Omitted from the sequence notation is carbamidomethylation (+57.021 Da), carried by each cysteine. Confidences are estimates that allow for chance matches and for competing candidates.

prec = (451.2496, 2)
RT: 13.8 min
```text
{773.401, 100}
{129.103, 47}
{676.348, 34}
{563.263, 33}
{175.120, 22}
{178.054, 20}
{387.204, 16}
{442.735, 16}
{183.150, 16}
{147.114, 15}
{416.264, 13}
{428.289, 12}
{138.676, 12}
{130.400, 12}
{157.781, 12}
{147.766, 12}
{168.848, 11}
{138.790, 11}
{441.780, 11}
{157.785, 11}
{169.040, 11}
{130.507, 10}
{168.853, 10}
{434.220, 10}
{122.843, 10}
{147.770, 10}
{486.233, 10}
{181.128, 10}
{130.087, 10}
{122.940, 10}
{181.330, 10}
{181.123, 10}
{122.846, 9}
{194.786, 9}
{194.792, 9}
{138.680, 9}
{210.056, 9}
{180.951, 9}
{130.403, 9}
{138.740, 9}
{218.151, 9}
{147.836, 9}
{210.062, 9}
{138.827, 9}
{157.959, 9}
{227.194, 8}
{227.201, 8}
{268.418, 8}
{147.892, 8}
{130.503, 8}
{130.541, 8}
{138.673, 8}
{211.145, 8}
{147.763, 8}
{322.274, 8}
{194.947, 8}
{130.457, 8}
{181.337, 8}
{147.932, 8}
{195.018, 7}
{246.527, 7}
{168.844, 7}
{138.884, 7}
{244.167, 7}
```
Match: KPIEMQR [99%]
PTMs: none; Elemental formula: C38H68N12O11S; Theoretical neutral mass: 900.4851 Da; Error: -0.5 ppm; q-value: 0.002; Taxon: Kuenenia stuttgartiensis; Specificity: one end was not made by the enzyme; Order not shown by the fragments: M5-Q6
Annotated peaks:
```text
{773.401, 100} = y6
{129.103, 47} = n/a
{676.348, 34} = y5
{563.263, 33} = y4
{175.120, 22} = y1
{178.054, 20} = n/a
{387.204, 16} = y6++
{442.735, 16} = prec-NH3++
{183.150, 16} = n/a
{147.114, 15} = n/a
{416.264, 13} = n/a
{428.289, 12} = n/a
{138.676, 12} = n/a
{130.400, 12} = n/a
{157.781, 12} = n/a
{147.766, 12} = n/a
{168.848, 11} = n/a
{138.790, 11} = n/a
{441.780, 11} = n/a
{157.785, 11} = n/a
{169.040, 11} = n/a
{130.507, 10} = n/a
{168.853, 10} = n/a
{434.220, 10} = y3
{122.843, 10} = n/a
{147.770, 10} = n/a
{486.233, 10} = n/a
{181.128, 10} = n/a
{130.087, 10} = n/a
{122.940, 10} = n/a
{181.330, 10} = n/a
{181.123, 10} = n/a
{122.846, 9} = n/a
{194.786, 9} = n/a
{194.792, 9} = n/a
{138.680, 9} = n/a
{210.056, 9} = n/a
{180.951, 9} = n/a
{130.403, 9} = n/a
{138.740, 9} = n/a
{218.151, 9} = n/a
{147.836, 9} = n/a
{210.062, 9} = n/a
{138.827, 9} = n/a
{157.959, 9} = n/a
{227.194, 8} = n/a
{227.201, 8} = n/a
{268.418, 8} = n/a
{147.892, 8} = n/a
{130.503, 8} = n/a
{130.541, 8} = n/a
{138.673, 8} = n/a
{211.145, 8} = n/a
{147.763, 8} = n/a
{322.274, 8} = n/a
{194.947, 8} = n/a
{130.457, 8} = n/a
{181.337, 8} = n/a
{147.932, 8} = n/a
{195.018, 7} = n/a
{246.527, 7} = n/a
{168.844, 7} = n/a
{138.884, 7} = n/a
{244.167, 7} = n/a
```

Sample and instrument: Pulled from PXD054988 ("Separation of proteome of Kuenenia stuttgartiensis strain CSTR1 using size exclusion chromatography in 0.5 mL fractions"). Organism(s): Candidatus Kuenenia stuttgartensis. Conditions of this sample: run type: fraction series; strain: CSTR1; material: cell extract; extract: size exclusion fraction F4 (0.5 mL); fraction: F4. The protein sample was treated with trypsin for digestion. Peptides were fragmented with HCD and the spectra were recorded on Orbitrap Fusion.